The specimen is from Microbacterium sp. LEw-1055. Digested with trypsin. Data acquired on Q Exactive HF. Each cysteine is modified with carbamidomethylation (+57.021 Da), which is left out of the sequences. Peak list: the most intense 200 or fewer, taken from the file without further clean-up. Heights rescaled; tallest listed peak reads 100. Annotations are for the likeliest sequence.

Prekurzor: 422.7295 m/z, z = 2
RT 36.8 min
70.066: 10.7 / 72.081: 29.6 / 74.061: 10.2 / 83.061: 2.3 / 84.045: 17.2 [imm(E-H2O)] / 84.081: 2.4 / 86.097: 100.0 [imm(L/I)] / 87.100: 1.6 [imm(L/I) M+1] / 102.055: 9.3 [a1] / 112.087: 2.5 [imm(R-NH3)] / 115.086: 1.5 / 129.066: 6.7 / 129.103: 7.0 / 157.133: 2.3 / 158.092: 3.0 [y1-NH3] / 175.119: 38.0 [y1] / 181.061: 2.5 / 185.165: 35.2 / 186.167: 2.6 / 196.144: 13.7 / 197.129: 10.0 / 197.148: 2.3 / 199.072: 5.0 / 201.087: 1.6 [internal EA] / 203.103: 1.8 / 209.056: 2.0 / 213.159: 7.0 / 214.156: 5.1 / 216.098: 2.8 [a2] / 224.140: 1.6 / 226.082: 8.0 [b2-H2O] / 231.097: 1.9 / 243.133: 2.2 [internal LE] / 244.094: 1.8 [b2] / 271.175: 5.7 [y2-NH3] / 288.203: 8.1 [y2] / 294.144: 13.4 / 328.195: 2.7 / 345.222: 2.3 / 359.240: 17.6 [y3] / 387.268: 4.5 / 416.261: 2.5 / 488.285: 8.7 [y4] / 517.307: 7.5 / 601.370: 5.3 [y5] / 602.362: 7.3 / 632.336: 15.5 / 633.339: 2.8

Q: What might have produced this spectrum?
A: ENLEAIR
Confidence: 98%

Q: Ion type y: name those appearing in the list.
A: y1, y2, y3, y4 and y5.

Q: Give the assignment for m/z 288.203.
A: Peak at m/z 288.203, assigned y2: the last 2 residues (IR), charge 1+.

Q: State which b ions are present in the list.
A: b2.